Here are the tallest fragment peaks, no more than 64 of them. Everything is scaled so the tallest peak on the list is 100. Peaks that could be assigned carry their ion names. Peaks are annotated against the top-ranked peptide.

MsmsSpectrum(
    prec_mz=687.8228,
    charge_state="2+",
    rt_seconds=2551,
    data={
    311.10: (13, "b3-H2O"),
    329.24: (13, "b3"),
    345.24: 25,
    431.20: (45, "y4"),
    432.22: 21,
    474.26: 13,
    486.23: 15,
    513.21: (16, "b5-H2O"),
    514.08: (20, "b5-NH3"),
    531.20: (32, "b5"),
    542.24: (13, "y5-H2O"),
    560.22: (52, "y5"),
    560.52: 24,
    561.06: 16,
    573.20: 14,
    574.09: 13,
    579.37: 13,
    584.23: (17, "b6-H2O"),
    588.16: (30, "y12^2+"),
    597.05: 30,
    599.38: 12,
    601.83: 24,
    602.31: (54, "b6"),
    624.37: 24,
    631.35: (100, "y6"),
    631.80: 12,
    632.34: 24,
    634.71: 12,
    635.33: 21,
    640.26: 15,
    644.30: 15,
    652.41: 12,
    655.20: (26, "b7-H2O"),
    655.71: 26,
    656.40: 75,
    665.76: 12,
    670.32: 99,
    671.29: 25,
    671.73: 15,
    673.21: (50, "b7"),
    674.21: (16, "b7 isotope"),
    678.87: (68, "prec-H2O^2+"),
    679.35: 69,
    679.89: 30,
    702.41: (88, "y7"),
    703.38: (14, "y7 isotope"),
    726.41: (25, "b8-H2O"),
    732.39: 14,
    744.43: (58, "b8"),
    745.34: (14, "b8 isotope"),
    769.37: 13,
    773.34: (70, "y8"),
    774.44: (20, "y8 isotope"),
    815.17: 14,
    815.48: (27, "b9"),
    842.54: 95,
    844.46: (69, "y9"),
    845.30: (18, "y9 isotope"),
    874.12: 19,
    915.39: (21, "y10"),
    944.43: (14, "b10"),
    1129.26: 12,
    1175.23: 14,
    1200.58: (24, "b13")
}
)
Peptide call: EAQMAAAAAENAAR
Chance of being right: 0.99
Also possible: none
Theoretical neutral mass: 1373.6358 Da | Precursor error: -3.4 ppm | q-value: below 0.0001 | Protein match: Uncharacterized protein (AB1Y20_015246, A0AB34JZK3) | Observed mass: 1373.631 Da

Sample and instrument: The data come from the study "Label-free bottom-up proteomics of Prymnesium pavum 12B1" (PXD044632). Material from Prymnesium parvum was analysed. Conditions of this sample: strain: 12B1; material: lyophilized cell pellet; extract: tryptic peptides (urea/SDS lysate). Proteins were proteolysed with trypsin. Instrument = Orbitrap Fusion; fragmentation = CID. Expect fragment mass errors of up to 0.5 m/z.